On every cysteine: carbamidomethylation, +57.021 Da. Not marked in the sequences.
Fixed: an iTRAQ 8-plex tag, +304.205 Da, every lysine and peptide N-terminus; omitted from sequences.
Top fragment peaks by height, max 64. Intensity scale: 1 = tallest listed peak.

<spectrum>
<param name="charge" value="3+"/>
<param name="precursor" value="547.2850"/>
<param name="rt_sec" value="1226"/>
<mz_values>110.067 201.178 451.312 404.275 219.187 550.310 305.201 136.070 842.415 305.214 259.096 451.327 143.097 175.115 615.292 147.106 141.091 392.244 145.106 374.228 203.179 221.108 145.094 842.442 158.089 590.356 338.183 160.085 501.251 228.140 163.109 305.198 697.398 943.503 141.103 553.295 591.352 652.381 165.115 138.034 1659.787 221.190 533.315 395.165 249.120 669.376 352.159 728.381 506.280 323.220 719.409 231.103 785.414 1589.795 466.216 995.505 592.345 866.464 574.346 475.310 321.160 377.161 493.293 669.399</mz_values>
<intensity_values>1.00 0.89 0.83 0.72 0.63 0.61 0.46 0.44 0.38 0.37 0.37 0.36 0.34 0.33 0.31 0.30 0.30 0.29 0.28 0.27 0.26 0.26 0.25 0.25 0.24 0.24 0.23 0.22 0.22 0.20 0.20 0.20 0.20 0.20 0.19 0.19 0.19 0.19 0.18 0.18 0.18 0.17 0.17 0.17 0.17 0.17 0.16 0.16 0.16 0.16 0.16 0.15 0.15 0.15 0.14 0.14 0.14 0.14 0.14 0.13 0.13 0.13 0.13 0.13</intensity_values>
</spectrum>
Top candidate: STGFTGGLNYYR
Match probability: 99%
Mods: only the fixed ones
Mass error: +1.4 ppm
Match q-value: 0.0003
Observed mass: 1638.833 Da
Order taken from the database: F4-T5, Y11-R12
Peaks accounted for:
338.183,y2
501.251,y3
615.292,y4
728.381,y5
842.415,y7
392.244,b1
493.293,b2
550.310,b3
158.089,y1-NH3
321.160,y2-NH3
305.214,tag ion

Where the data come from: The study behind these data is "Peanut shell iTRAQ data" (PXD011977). Species: Arachis hypogaea. The sample: run type: fraction series; material: shell; extract: high-pH reversed-phase peptide fraction; itraq channels: mixed treatment conditions. Digest: trypsin. For these measurements the instrument was TripleTOF 5600.